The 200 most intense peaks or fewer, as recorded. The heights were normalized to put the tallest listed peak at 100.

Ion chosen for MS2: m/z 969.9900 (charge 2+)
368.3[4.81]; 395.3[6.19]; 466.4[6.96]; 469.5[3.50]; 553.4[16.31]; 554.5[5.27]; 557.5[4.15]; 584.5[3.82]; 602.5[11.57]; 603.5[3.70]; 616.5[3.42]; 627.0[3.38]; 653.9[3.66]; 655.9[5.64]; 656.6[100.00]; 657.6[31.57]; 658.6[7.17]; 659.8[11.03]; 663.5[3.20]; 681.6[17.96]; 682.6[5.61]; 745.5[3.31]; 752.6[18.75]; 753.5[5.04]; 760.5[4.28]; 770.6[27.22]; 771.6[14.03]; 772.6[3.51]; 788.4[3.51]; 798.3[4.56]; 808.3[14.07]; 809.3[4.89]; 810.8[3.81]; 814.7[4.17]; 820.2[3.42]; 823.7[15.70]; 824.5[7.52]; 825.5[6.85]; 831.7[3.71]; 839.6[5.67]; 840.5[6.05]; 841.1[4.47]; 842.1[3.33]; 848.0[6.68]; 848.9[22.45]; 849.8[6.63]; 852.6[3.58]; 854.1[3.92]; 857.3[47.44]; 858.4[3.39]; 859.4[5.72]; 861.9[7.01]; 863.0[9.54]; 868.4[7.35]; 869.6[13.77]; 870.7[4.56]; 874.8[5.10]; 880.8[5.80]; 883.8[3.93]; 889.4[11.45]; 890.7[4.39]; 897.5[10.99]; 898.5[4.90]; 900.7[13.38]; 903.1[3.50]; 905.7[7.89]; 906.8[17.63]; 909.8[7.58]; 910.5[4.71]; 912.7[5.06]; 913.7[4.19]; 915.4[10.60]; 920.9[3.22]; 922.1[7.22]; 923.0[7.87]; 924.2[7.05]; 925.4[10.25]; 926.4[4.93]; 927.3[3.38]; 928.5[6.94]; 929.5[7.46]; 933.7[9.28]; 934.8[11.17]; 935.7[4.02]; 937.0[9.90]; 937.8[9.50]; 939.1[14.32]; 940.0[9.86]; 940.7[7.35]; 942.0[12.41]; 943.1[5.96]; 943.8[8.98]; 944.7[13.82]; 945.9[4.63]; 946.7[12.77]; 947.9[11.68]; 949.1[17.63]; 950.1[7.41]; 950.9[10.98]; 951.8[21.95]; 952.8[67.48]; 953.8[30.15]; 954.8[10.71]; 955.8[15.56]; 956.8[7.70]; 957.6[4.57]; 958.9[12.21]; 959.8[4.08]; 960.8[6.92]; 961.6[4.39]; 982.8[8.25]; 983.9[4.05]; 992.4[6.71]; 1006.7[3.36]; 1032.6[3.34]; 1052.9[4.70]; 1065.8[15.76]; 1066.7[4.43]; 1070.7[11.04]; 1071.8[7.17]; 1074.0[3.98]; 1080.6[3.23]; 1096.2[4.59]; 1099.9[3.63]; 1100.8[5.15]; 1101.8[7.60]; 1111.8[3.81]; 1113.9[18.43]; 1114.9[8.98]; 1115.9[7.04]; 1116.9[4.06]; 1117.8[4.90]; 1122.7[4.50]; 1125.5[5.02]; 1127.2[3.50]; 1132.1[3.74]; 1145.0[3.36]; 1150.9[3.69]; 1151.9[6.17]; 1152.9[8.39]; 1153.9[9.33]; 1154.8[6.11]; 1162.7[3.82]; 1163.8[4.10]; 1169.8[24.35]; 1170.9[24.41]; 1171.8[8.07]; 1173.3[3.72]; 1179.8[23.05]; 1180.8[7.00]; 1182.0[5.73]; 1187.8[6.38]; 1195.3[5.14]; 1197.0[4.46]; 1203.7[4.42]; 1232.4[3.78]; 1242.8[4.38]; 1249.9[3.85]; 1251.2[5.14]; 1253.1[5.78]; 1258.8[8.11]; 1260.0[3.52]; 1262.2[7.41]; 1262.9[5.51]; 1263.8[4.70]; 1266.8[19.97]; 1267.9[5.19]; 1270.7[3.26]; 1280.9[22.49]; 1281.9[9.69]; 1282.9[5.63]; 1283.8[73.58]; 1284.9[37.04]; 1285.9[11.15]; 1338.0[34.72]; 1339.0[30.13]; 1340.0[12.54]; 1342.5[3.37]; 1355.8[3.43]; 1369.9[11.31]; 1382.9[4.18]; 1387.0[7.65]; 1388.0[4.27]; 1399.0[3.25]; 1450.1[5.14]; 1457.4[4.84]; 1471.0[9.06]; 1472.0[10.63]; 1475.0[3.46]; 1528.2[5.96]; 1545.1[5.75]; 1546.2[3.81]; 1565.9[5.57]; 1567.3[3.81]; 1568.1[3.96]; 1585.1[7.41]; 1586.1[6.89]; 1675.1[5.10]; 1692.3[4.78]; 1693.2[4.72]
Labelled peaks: 466.4 (y(4)), 553.4 (y(5)), 681.6 (y(6)), 752.6 (y(7)), 823.7 (y(8)), 951.8 (y(9)), 1065.8 (y(10)), 1179.8 (y(11)), 1280.9 (y(12)), 1471.0 (y(13)), 857.3 (y(15)++), 469.5 (b(4)), 1187.8 (b(10)), 1258.8 (b(11)), 663.5 (y(6)-H2O), 1169.8 (b(10)-H2O), 1369.9 (b(12)-NH3), 554.5 (y(5) iso1), 682.6 (y(6) iso1), 753.5 (y(7) iso1), 824.5 (y(8) iso1), 1066.7 (y(10) iso1), 1180.8 (y(11) iso1), 1260.0 (b(11) iso1), 1281.9 (y(12) iso1)
ID: IIQNW[Trp->Kynurenin]TNNQAAQSAFTK - 0.85
Mods: oxidation to kynurenine on W5
Molecular formula: C84H131N25O28
Matched intensity: 17%
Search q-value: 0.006
Precursor neutral mass: 1937.965 Da
Order not shown by the fragments: Q3-N4, A14-K17

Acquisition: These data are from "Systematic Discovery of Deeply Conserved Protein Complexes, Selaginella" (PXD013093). Sample from Selaginella moellendorffii. Sample conditions: run type: fraction series; material: green tissue; extract: native protein extract, size exclusion chromatography; fraction: SEC fraction 20. The digestion used trypsin. Spectra were acquired on Orbitrap Fusion Lumos. Fragment masses are of low resolution, good to about 0.5 m/z.